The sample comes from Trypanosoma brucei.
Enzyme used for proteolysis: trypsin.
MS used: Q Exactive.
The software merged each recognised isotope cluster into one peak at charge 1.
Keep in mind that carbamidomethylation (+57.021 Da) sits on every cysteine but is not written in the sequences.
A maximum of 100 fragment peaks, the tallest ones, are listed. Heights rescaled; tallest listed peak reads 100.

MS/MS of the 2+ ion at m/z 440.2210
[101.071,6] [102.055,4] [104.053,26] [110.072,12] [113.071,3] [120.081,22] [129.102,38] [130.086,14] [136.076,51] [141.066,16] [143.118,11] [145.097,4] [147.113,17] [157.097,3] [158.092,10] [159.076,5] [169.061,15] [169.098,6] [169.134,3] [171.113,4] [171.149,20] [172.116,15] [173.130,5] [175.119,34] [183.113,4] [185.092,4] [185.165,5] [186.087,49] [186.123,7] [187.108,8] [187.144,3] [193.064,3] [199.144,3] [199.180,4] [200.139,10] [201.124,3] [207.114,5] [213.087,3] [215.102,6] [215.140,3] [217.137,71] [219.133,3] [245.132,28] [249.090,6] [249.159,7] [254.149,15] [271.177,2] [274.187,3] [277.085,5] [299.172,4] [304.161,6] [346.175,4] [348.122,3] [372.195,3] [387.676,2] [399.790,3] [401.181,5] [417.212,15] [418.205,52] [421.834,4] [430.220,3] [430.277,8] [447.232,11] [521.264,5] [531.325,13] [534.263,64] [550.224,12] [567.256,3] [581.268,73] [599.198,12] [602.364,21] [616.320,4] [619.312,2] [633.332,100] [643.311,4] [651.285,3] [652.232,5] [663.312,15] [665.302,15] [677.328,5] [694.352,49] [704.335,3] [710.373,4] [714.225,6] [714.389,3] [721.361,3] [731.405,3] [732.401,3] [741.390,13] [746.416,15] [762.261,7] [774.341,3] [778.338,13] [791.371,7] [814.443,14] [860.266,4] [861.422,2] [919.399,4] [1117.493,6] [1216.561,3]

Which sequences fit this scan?
ANLYNER
Match probability: 99%
Alternative assignments: nothing close

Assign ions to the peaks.
581.27	y4
418.21	y3
136.08	imm Y
186.09	b2
694.35	y5
175.12	y1
169.06	b2-NH3
158.09	a2
791.37	y6-NH3
304.16	y2
401.18	y3-NH3
677.33	y5-NH3
299.17	b3
102.06	imm E
271.18	a3